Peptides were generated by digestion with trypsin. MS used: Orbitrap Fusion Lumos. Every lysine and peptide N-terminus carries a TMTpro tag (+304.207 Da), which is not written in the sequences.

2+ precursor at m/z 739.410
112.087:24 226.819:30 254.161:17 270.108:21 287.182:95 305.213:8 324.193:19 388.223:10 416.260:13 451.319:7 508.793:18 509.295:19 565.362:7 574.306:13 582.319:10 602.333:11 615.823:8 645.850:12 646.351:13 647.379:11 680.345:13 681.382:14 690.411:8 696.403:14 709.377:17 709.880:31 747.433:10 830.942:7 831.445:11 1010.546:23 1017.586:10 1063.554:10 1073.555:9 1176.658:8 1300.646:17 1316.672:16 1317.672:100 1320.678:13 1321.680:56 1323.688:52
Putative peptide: TGQVGWELQR
How sure: 75%
Other contenders: YNTETNK, 5%; something unlisted, 20%
Different peptides fit this precursor.
Precursor neutral mass: 1476.805 Da
Fragment ions (first sequence):
* 416.260 = y3
* 690.411 = b4
* 747.433 = b5
* 574.306 = b3-17
* 112.087 = imm R-17
* 305.213 = intact tag